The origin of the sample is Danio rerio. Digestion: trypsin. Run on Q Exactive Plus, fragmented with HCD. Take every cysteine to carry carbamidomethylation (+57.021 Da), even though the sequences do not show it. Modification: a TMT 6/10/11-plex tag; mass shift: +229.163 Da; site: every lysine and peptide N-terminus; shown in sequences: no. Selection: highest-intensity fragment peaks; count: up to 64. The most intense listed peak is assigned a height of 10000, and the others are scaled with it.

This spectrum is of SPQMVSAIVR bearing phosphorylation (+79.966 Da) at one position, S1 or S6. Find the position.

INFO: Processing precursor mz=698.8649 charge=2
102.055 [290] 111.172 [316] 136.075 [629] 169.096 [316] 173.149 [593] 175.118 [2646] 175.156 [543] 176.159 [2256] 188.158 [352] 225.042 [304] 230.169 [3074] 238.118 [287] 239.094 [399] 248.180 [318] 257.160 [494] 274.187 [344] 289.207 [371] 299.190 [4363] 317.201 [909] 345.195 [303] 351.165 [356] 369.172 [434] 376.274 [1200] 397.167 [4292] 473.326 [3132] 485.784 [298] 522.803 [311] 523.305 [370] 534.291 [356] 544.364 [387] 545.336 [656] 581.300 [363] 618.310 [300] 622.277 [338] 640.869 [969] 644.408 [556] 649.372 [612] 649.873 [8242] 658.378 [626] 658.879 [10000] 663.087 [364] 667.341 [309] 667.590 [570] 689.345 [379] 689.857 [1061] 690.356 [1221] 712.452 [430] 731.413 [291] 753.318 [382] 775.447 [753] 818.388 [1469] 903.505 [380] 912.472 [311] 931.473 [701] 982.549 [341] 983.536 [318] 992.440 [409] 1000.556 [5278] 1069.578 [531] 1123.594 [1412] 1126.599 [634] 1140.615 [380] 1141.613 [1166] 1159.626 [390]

Modification at S1 explains b1 at 397.167, y7 at 775.447 and y9 at 1000.556; modification at S6 does not. The modified residue is S1: S[Phospho]PQMVSAIVR.

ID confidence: almost certain, 99%
Labelled peaks:
| m/z | ion |
|---|---|
| 175.118 | y1 |
| 230.169 | intact tag |
| 257.160 | y2-NH3 |
| 274.187 | y2 |
| 369.172 | a1 |
| 397.167 | b1 |
| 545.336 | y5 |
| 622.277 | b3 |
| 644.408 | y6 |
| 649.873 | precursor-H3PO4++ |
| 689.857 | precursor-H2O++ |
| 690.356 | precursor-H2O++ isotope |
| 753.318 | b4 |
| 775.447 | y7 |
| 903.505 | y8 |
| 912.472 | b7-H3PO4 |
| 982.549 | y9-H2O |
| 983.536 | y9-NH3 |
| 992.440 | b7-H2O |
| 1000.556 | y9 |